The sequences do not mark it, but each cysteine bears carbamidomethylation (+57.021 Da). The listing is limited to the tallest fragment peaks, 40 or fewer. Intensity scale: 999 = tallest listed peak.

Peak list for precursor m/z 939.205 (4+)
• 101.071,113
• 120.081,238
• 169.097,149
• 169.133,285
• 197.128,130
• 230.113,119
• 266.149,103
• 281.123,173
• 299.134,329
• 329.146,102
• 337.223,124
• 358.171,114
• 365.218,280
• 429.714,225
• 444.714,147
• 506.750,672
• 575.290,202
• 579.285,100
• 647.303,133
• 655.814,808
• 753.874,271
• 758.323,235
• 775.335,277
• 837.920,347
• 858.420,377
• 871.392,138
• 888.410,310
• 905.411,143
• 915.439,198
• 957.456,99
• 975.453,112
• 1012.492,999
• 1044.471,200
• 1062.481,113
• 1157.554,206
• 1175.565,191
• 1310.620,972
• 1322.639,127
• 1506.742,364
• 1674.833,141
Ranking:
  QAEQGGGFLSSIFGNTQTQQPAPVPSNPGPWGQQSR [0.90]
Modifications: none
Calculated monoisotopic mass: 3752.7931 Da
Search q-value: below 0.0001
Precursor neutral mass: 3752.791 Da
Residues whose order the peaks leave open: Q1-E3, Q4-F8, L9-S10, G14-Q20, P21-A22, P23-V24, P25-N27, P30-W31, G32-R36
Peak annotations:
• 101.071,113 (a1)
• 120.081,238 (Imm-F)
• 169.097,149 (int PA)
• 169.133,285 (int PV-CO)
• 197.128,130 (int PV)
• 230.113,119 (int TQ)
• 266.149,103 (int PAP)
• 281.123,173 (int PSN-H2O)
• 299.134,329 (int PSN)
• 329.146,102 (b3)
• 337.223,124 (?)
• 358.171,114 (int QTQ)
• 365.218,280 (int PAPV)
• 429.714,225 (y7(2+))
• 444.714,147 (?)
• 506.750,672 (y9(2+))
• 575.290,202 (y5)
• 579.285,100 (?)
• 647.303,133 (y12-NH3(2+))
• 655.814,808 (y12(2+))
• 753.874,271 (y14(2+))
• 758.323,235 (?)
• 775.335,277 (b8)
• 837.920,347 (y16(2+))
• 858.420,377 (y7)
• 871.392,138 (b9-NH3)
• 888.410,310 (?)
• 905.411,143 (?)
• 915.439,198 (y8)
• 957.456,99 (?)
• 975.453,112 (b10)
• 1012.492,999 (y9)
• 1044.471,200 (b11-H2O)
• 1062.481,113 (b11)
• 1157.554,206 (b12-H2O)
• 1175.565,191 (b12)
• 1310.620,972 (y12)
• 1322.639,127 (b13)
• 1506.742,364 (y14)
• 1674.833,141 (y16)

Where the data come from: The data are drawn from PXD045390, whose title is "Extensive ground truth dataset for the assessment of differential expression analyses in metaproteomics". Enzymatic digestion was performed using trypsin. Peptides were fragmented with HCD and the spectra were recorded on Orbitrap Exploris 480.